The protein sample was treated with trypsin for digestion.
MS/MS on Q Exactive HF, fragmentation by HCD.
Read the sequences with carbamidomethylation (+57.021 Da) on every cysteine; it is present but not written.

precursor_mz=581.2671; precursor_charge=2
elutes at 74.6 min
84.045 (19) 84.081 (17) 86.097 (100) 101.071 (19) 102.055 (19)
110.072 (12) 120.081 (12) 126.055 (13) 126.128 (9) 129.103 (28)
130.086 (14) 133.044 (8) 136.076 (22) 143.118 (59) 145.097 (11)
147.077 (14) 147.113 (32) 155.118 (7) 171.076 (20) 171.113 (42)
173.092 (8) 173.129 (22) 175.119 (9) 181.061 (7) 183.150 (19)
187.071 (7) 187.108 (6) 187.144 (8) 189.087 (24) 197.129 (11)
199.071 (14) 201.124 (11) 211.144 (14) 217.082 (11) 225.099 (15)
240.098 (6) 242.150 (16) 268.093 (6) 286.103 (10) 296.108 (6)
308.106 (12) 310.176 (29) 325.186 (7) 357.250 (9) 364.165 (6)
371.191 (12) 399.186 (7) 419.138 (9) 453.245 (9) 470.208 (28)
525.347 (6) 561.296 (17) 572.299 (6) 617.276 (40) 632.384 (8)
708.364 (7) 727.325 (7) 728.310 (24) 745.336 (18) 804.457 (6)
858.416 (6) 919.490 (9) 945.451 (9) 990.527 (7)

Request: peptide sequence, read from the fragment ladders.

The precursor ion (m/z 581.2671, charge 2+) has a neutral mass of 1160.520 Da.

y ladder as read from the C-terminus, with water plus a proton (19.018) as the base:
y1 147.113: +128.095 = K
y2 310.176: +163.063 = Y
y3 470.208: +160.032 = C(+57.02)
y4 617.276: +147.068 = F
y5 745.336: +128.060 = Q
y6 858.416: +113.080 = L/I
y7 945.451: +87.035 = S
Remainder from the last y ion to MH+: 216.08 = maybe D + T, or E + S; order not shown

These steps get as far as [216.08]SLQFCYK, leaving the gaps open. I and L are not distinguished.

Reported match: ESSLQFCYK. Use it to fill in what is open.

The gap of 216.08 is ES, calculated 216.075.
The whole peptide comes to 1160.517 Da, against 1160.520 measured.

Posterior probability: 0.99
Marked peaks:
147.113,y1
310.176,y2
470.208,y3
617.276,y4
745.336,y5
858.416,y6
945.451,y7
217.082,b2
129.103,y1-H2O
130.086,y1-NH3
728.310,y5-NH3
199.071,b2-H2O
286.103,b3-H2O
399.186,b4-H2O
102.055,a1
189.087,a2
173.129,int SL-CO
201.124,int SL
242.150,int LQ
308.106,int FC
84.045,imm. E-H2O
84.081,imm. K-NH3
86.097,imm. L/I
101.071,imm. Q
120.081,imm. F
133.044,imm. C(cam)
136.076,imm. Y